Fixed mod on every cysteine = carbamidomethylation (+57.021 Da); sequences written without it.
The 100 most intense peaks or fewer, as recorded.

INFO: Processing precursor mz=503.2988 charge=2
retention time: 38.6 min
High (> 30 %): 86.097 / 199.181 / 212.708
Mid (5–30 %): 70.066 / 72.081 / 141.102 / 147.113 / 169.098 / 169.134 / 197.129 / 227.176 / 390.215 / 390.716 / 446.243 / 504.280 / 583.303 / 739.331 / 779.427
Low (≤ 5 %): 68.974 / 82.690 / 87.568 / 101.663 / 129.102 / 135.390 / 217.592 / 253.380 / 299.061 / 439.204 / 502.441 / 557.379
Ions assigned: 147.11 -> y1 +K; 446.24 -> y4 +PAM; 583.30 -> y5 +H; 779.43 -> y7 +PV; 390.22 -> y7^2+; 227.18 -> b2 +IL; 129.10 -> y1-18; 199.18 -> a2; 141.10 -> internal-PA-28; 169.10 -> internal-PA; 169.13 -> internal-PV-28; 197.13 -> internal-PV; 70.07 -> immonium P; 72.08 -> immonium V; 86.10 -> immonium L/I; 390.72 -> y7^2+ isotope
Call: ILPVHPAMK
Match confidence: secure
Elemental formula: C47H80N12O10S
Theoretical neutral mass: 1004.5841 Da
Error: -1.1 ppm
Source protein: Pyridoxal phosphate phosphatase phospho2 (CNAG_04236, J9VRU6)
Order taken from the database: P3-V4, P6-M8

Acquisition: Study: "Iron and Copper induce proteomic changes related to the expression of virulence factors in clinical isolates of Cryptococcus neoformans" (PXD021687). Organism(s): Cryptococcus neoformans VNI. The study asks how combined iron and copper exposure changes the cytoplasmic proteome of two clinical isolates of Cryptococcus neoformans var. grubii VNI with high and low pathogenicity. Each isolate was grown in minimal medium with or without 50 µM iron plus 500 µM copper, in four biological replicates, and the conditions were compared by label-free quantitative proteomics. Sample conditions: strain: clinical isolate 2807 (VNI); material: cytoplasmic protein extract of yeast cells; medium: minimal medium. The peptides come from proteins digested with trypsin. Source instrument: Q Exactive HF.